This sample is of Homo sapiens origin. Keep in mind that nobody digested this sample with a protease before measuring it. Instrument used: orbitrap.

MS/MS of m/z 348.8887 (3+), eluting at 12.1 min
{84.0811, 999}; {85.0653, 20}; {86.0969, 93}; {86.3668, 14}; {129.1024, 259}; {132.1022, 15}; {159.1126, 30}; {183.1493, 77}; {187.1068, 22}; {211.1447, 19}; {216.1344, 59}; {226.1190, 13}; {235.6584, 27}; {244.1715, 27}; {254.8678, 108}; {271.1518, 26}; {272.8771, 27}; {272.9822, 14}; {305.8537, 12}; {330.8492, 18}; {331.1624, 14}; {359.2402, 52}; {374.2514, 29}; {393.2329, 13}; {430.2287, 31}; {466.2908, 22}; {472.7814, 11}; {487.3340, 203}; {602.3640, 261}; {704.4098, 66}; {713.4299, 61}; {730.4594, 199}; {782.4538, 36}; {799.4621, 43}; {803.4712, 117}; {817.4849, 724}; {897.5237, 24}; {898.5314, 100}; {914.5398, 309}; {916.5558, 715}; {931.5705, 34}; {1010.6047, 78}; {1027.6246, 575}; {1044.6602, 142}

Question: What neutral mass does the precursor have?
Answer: The m/z less the proton mass (1.00728), all multiplied by 3, is 1043.644 Da.

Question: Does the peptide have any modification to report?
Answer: No modifications to list.

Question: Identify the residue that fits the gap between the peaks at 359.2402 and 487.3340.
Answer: For a gap of 128.0938, the match is lysine (K), with residue mass 128.0950.

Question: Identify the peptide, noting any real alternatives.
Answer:
- KVSKDKRAL	0.99

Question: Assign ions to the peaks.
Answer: 132.10 [y1], 359.24 [y3], 487.33 [y4], 244.17 [y4++], 602.36 [y5], 730.46 [y6], 817.48 [y7], 916.56 [y8], 235.66 [y4-NH3++], 713.43 [y6-NH3], 211.14 [b2-NH3], 271.15 [b5-NH3++], 1044.66 [precursor], 159.11 [internal-VS-CO], 187.11 [internal-VS], 216.13 [internal-SK], 331.16 [internal-SKD], 430.23 [internal-VSKD], 84.08 [imm. K-NH3], 86.10 [imm. L/I]

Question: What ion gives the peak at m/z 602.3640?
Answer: You are looking at y5 at m/z 602.3640, which corresponds to the last 5 residues (DKRAL), charge 1+.